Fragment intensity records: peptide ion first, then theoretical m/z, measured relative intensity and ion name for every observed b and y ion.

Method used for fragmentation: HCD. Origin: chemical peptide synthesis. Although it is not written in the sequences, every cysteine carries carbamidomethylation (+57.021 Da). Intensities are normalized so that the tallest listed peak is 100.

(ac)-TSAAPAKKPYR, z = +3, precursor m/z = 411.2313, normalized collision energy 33
430.261 = 100 (y(7)^2)
435.235 = 58 (y(3))
465.780 = 34 (y(8)^2)
563.330 = 29 (y(4))
859.515 = 29 (y(7))
762.462 = 22 (y(6))
544.814 = 20 (y(10)^2)
691.425 = 19 (y(5))
175.119 = 12 (y(1))
381.735 = 10 (y(6)^2)
501.298 = 10 (y(9)^2)
346.216 = 9 (y(5)^2)
930.552 = 3 (y(8))
218.121 = 2 (y(3)^2)
282.169 = 2 (y(4)^2)
302.135 = 2 (b(3))
338.182 = 2 (y(2))
399.229 = 2 (b(8)^2)

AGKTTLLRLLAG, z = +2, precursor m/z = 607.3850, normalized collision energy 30
957.609 = 100 (y(9))
856.561 = 69 (y(8))
534.350 = 49 (b(10)^2)
147.076 = 34 (y(2))
358.208 = 34 (b(4))
642.430 = 34 (y(6))
543.356 = 30 (y(10)^2)
755.514 = 28 (y(7))
257.161 = 26 (b(3))
569.869 = 23 (b(11)^2)
477.808 = 22 (b(9)^2)
529.346 = 18 (y(5))
421.266 = 13 (b(8)^2)
571.866 = 13 (y(11)^2)
841.525 = 8 (b(8))
954.609 = 7 (b(9))
1067.693 = 7 (b(10))
260.160 = 6 (y(3))
459.256 = 6 (b(5))
129.066 = 4 (b(2))
685.424 = 4 (b(7))

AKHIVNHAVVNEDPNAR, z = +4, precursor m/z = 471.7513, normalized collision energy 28
457.252 = 100 (y(4))
485.783 = 36 (b(9)^2)
229.130 = 32 (y(4)^2)
592.338 = 28 (b(11)^2)
436.248 = 21 (b(8)^2)
535.317 = 21 (b(10)^2)
360.199 = 14 (y(3))
656.860 = 14 (b(12)^2)
572.279 = 7 (y(5))
714.373 = 5 (b(13)^2)
200.139 = 4 (b(2))
246.156 = 4 (y(2))
175.119 = 3 (y(1))
400.730 = 3 (b(7)^2)
970.558 = 3 (b(9))
286.643 = 2 (y(5)^2)
324.191 = 2 (b(9)^3)
337.198 = 2 (b(3))
395.228 = 2 (b(11)^3)
450.282 = 2 (b(4))
701.321 = 2 (y(6))
871.490 = 2 (b(8))
1069.626 = 2 (b(10))
549.351 = 1 (b(5))
800.453 = 1 (b(7))

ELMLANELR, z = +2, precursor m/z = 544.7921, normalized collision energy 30
602.326 = 100 (y(5))
715.410 = 65 (y(6))
846.450 = 60 (y(7))
243.134 = 36 (b(2))
531.289 = 34 (y(4))
288.203 = 12 (y(2))
374.174 = 11 (b(3))
175.119 = 7 (y(1))
417.246 = 5 (y(3))
358.208 = 3 (y(6)^2)
423.729 = 3 (y(7)^2)
959.534 = 1 (y(8))

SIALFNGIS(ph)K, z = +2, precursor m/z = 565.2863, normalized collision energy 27
929.449 = 100 (y(8))
201.123 = 78 (b(2))
272.160 = 58 (b(3))
745.328 = 48 (y(6))
858.412 = 31 (y(7))
147.113 = 18 (y(1))
598.260 = 14 (y(5))
385.245 = 9 (b(4))
429.710 = 7 (y(7)^2)
484.217 = 6 (y(4))
465.228 = 5 (y(8)^2)

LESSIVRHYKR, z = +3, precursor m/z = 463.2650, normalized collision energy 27
573.331 = 100 (y(9)^2)
637.852 = 45 (y(10)^2)
243.134 = 11 (b(2))
629.350 = 7 (b(6))
529.815 = 6 (y(8)^2)
175.119 = 4 (y(1))
486.299 = 2 (y(7)^2)
429.756 = 1 (y(6)^2)

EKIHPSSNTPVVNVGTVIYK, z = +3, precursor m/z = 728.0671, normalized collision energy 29
680.398 = 100 (y(6))
893.509 = 98 (y(8))
992.578 = 60 (y(9))
994.495 = 49 (b(9))
595.812 = 47 (b(11)^2)
594.853 = 45 (y(11)^2)
1188.699 = 44 (y(11))
779.466 = 33 (y(7))
702.367 = 32 (b(13)^2)
508.288 = 31 (b(4))
645.346 = 27 (b(12)^2)
497.751 = 26 (b(9)^2)
310.176 = 25 (y(2))
546.278 = 23 (b(10)^2)
1190.616 = 21 (b(11))
147.113 = 18 (y(1))
1091.646 = 18 (y(10))
751.902 = 17 (b(14)^2)
837.957 = 15 (y(16)^2)
423.260 = 14 (y(3))
371.229 = 6 (b(3))
880.471 = 6 (b(17)^2)

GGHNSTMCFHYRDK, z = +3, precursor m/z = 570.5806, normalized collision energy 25
729.816 = 100 (y(11)^2)
672.795 = 44 (y(10)^2)
252.109 = 38 (b(3))
782.314 = 25 (b(13)^2)
147.113 = 19 (y(1))
581.304 = 19 (y(4))
359.685 = 12 (y(5)^2)
366.152 = 12 (b(4))
629.279 = 12 (y(9)^2)
718.363 = 12 (y(5))
724.801 = 6 (b(12)^2)

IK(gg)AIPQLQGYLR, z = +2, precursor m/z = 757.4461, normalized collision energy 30
974.542 = 100 (y(8))
1158.663 = 38 (y(10))
427.266 = 25 (b(3))
540.350 = 17 (b(4))
1087.626 = 13 (y(9))
356.229 = 6 (b(2))
700.904 = 6 (y(11)^2)
487.775 = 3 (y(8)^2)
508.288 = 3 (y(4))
175.119 = 2 (y(1))
636.346 = 2 (y(5))
749.430 = 2 (y(6))
288.203 = 1 (y(2))
544.317 = 1 (y(9)^2)
877.489 = 1 (y(7))

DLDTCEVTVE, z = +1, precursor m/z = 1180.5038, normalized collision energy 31
445.193 = 100 (b(4))
734.266 = 97 (b(6))
605.224 = 88 (b(5))
344.145 = 55 (b(3))
229.118 = 46 (b(2))
833.335 = 30 (b(7))
934.382 = 29 (b(8))
247.129 = 10 (y(2))